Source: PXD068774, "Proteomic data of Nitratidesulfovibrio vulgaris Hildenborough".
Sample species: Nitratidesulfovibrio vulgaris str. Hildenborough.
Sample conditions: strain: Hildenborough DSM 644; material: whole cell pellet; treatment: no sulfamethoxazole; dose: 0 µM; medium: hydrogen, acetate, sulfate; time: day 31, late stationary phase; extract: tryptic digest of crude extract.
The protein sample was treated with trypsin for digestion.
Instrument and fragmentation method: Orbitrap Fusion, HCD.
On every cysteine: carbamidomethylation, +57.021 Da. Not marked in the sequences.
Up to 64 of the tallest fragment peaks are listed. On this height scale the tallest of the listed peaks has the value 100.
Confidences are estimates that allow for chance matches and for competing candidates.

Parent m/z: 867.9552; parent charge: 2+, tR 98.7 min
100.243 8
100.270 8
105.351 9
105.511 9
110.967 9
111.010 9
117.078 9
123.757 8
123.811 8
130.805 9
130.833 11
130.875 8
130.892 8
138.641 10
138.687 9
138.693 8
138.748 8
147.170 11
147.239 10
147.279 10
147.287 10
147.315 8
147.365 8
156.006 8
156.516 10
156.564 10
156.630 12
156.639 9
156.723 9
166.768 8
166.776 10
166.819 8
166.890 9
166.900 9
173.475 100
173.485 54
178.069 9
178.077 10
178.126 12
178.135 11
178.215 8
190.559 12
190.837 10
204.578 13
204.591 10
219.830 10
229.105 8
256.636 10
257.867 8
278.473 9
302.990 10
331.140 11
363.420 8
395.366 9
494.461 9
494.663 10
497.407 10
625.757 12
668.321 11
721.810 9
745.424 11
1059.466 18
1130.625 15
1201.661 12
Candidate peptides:
#1 LFEGSASGAGLTVEGALR, 60%
#2 another sequence or form, 40%
Annotated peaks: 745.424: y7; 1130.625: y12; 1201.661: y13